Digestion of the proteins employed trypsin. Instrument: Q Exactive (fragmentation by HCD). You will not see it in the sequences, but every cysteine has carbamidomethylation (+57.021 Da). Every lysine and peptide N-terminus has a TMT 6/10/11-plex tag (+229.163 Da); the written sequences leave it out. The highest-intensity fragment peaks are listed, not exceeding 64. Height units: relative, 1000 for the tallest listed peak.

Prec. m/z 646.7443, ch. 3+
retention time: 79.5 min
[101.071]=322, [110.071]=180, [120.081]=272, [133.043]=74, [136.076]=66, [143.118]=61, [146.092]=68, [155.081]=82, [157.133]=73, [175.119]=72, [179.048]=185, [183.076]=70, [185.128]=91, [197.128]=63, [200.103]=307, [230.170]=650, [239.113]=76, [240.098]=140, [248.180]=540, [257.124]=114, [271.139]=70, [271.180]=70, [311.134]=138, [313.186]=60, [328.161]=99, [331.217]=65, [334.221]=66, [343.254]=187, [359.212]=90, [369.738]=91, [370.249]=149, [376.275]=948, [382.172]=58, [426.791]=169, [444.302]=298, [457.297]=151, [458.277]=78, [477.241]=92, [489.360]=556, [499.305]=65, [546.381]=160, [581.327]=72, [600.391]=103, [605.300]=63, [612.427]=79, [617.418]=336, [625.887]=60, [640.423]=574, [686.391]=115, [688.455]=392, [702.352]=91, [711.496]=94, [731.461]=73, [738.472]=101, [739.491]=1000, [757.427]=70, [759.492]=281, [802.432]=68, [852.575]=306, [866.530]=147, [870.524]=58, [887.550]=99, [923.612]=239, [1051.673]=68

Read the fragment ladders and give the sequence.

At charge 3+, a precursor m/z of 646.7443 gives a neutral mass of 1937.211 Da.

y series, read from the C-terminus, beginning at water plus a proton (19.018):
y1 376.275: +357.257 = K(+229.16)
y2 489.360: +113.085 = L/I
y3 617.418: +128.058 = Q
y4 688.455: +71.037 = A
y5 759.492: +71.037 = A
y6 887.550: +128.058 = Q
What is left from the last y ion to MH+: 1050.67 = a stretch that the mass alone does not identify

Take a proton (1.007) as the start and read the b series from the N-terminus:
b1 343.254: +342.247 = L/I with the terminal +229.16
b2 444.302: +101.048 = T
b4 640.423: +196.121 = possibly P + V (order not shown)
b5 739.491: +99.068 = V
b6 852.575: +113.084 = L/I
b7 923.612: +71.037 = A
b8 1051.673: +128.061 = Q

Sequence with mass gaps: LT[196.121 Da]VLAQQAAQLK. L stands for leucine or isoleucine, which have the same mass.

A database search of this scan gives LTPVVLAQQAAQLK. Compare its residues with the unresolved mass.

The gap of 196.121 is PV, calculated 196.121.
Total: 1937.208 Da calculated, 1937.211 Da from the precursor.

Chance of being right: 0.99
Peak identities: 739.491 is b5, 376.275 is y1, 230.170 is tag ion, 640.423 is b4, 489.360 is y2, 688.455 is y4, 617.418 is y3, 101.071 is immonium Q, 200.103 is internal AQ, 852.575 is b6, 444.302 is b2, 759.492 is y5, 923.612 is b7, 343.254 is b1, 257.124 is internal QQ, 600.391 is y3-NH3, 887.550 is y6, 328.161 is internal AQQ, 711.496 is a5, 185.128 is internal LA, 612.427 is a4, 157.133 is internal LA-CO, 271.139 is internal QAA, 1051.673 is b8, 197.128 is internal PV, 313.186 is internal LAQ, 870.524 is y6-NH3